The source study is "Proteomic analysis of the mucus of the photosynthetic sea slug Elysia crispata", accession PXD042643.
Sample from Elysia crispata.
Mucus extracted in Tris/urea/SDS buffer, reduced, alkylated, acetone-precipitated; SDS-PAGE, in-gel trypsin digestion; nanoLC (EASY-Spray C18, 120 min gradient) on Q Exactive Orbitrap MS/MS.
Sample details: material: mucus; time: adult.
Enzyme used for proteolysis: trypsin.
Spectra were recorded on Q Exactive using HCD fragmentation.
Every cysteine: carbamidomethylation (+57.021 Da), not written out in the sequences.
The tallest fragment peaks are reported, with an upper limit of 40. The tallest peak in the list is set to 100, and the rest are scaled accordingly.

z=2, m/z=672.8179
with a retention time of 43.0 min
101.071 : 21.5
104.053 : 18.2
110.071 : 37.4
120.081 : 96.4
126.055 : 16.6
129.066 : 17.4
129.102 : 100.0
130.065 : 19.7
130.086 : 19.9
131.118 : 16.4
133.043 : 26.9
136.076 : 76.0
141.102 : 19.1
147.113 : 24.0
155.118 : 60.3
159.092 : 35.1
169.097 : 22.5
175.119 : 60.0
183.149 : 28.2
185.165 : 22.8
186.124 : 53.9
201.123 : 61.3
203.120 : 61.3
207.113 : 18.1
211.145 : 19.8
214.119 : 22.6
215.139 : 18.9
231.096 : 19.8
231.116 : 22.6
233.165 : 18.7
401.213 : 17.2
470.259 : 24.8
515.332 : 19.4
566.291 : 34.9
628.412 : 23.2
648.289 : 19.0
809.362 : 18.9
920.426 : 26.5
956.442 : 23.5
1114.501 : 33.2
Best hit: VMSAFQDVYER
Reliability: 90%
Runners-up: none
Modifications: none; Chemical formula: C59H89N15O19S; Monoisotopic mass: 1343.6180 Da; Precursor error: +2.4 ppm; Explained intensity: 35%; Protein match: Calx-beta domain-containing protein (RRG08_044589, A0AAE0ZTR9); Location: 344-354; Organism: Elysia crispata
Interpreted peaks: imm Q = 101.071, imm M = 104.053, imm F = 120.081, imm Y = 136.076, y1 = 175.119, a2 = 203.120, b2 = 231.116, y4 = 566.291, y7 = 956.442, y9 = 1114.501